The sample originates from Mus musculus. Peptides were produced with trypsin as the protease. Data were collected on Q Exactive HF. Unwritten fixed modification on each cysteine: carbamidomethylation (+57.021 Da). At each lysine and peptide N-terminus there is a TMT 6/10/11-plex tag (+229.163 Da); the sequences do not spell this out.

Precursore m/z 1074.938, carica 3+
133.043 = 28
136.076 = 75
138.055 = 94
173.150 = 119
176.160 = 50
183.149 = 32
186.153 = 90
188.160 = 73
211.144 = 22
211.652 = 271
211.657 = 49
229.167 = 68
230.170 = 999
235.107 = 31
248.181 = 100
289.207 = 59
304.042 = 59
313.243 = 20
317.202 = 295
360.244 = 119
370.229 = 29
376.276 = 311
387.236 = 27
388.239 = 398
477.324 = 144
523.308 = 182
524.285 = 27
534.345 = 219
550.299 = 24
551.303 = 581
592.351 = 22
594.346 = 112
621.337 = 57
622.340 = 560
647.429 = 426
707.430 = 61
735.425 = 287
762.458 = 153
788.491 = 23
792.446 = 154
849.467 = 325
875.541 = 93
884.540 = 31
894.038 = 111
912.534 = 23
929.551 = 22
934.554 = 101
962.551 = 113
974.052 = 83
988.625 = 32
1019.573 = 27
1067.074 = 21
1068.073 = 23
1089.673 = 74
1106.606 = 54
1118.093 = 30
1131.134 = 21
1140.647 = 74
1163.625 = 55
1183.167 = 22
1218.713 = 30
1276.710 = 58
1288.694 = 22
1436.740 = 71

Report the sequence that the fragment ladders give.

Precursor m/z = 1074.938, charge = 3+, neutral mass = 3221.792 Da.

y series, C-terminal residue first, counted from water plus a proton (19.018):
y1 376.276: +357.258 = K(+229.16)
y2 477.324: +101.048 = T
y3 534.345: +57.021 = G
y4 647.429: +113.084 = L/I
y5 762.458: +115.029 = D
y6 875.541: +113.083 = L/I
y7 988.625: +113.084 = L/I
y8 1089.673: +101.048 = T
y9 1218.713: +129.040 = E
Step from the last y ion to MH+: 2004.09 = an unresolved gap

b fragments, read from the N-terminus, starting with one proton (1.007):
b1 317.202: +316.195 = S with the terminal +229.16
b2 388.239: +71.037 = A
b3 551.303: +163.064 = Y
b4 622.340: +71.037 = A
b5 735.425: +113.085 = L/I
b6 792.446: +57.021 = G
b7 849.467: +57.021 = G
b8 962.551: +113.084 = L/I
b9 1019.573: +57.022 = G
b10 1106.606: +87.033 = S
b11 1163.625: +57.019 = G
b12 1276.710: +113.085 = L/I
b13 1436.740: +160.030 = C(+57.02)

Given the precursor mass, the b ion at 1436.740 and the y ion at 1218.713 break bonds that are 568.35 apart: an unresolved gap

Putting the steps together: SAYALGGLGSGLC(568.35 Da)ETLLDLGTK. This is not a full sequence. L = Leu or Ile.

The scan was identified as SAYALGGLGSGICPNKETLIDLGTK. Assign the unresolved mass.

- PNK[TMT6plex]: calculated 568.354, observed 568.35
Total: 3221.794 Da calculated, 3221.792 Da from the precursor.

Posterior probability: 0.99
Annotated peaks:
- immonium C(cam), 133.043
- immonium Y, 136.076
- intact tag, 230.170
- internal-AY, 235.107
- a1, 289.207
- b1, 317.202
- a2, 360.244
- b2-H2O, 370.229
- y1, 376.276
- b2, 388.239
- y2, 477.324
- a3, 523.308
- y3, 534.345
- b3, 551.303
- a4, 594.346
- b4, 622.340
- y4, 647.429
- a5, 707.430
- b5, 735.425
- y5, 762.458
- y10++, 788.491
- b6, 792.446
- b7, 849.467
- y6, 875.541
- y12++, 894.038
- internal-PNKETL, 912.534
- a8, 934.554
- b8, 962.551
- y13++, 974.052
- y7, 988.625
- b9, 1019.573
- y8, 1089.673
- b10, 1106.606
- b18++, 1118.093
- y17++, 1131.134
- b11, 1163.625
- y9, 1218.713
- b12, 1276.710
- b21++, 1288.694
- b13, 1436.740